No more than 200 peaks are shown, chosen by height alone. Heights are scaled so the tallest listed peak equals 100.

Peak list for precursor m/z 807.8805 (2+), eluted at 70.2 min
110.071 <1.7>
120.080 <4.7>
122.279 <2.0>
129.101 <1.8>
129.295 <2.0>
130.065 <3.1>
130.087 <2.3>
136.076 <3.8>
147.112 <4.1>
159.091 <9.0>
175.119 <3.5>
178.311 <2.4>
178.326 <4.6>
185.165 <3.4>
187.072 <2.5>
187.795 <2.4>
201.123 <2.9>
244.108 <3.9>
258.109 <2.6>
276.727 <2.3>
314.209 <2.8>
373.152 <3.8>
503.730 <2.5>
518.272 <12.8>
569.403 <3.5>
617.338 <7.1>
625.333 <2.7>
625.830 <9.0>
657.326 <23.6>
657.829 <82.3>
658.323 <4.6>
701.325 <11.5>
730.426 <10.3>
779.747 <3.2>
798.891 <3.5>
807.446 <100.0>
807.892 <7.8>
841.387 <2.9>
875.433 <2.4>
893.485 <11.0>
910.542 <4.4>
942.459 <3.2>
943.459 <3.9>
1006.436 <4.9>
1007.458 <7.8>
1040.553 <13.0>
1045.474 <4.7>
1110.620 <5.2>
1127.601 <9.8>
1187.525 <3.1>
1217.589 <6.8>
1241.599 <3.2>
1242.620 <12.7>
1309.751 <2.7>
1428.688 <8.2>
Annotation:
120.080	immonium F
136.076	immonium Y
159.091	immonium W
175.119	y1
244.108	b2
314.209	internal LVT
373.152	b3
518.272	y5
617.338	y6
730.426	y7
798.891	p-H2O(2+)
893.485	y8
1040.553	y9
1127.601	y10
1242.620	y11
1428.688	y13
Likeliest peptide: WGEDSFYLVTNAGR (0.99)
Modified residues: none
Chemical formula: C73H103N19O23
Calculated monoisotopic mass: 1613.7474 Da
Precursor mass error: -0.6 ppm
Intensity explained: 26%
Bond coverage: 10 of 13
Observed mass: 1613.746 Da
Residues whose order the peaks leave open: T10-G13

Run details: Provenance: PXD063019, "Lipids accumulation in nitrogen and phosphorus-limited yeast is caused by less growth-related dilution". Species in the dataset: Yarrowia lipolytica and Rhodotorula toruloides. Experimental condition: strain: IFO0880; material: cells; method: label-free data-dependent acquisition, Orbitrap Fusion Lumos. The proteins had been digested by trypsin. Dissociation method: HCD.